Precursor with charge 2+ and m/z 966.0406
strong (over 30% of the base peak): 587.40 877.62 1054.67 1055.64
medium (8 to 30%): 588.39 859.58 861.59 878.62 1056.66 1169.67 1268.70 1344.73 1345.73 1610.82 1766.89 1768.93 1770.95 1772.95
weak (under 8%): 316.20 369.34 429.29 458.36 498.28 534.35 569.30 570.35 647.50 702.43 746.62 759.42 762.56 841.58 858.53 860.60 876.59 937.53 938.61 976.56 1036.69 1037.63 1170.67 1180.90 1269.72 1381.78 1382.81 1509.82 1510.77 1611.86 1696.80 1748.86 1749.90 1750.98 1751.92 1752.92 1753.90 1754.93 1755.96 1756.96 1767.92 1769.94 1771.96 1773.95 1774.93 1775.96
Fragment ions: nothing assigned
Hits: unknown

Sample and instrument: The sample is from Rattus rattus. Sample conditions: material: INS-1E insulinoma cells; strain: INS-1E. Digestion enzyme: trypsin. The peptide ions were fragmented by CID; the mass spectrometer was LTQ Orbitrap Velos. Expect fragment mass errors of up to 0.5 m/z.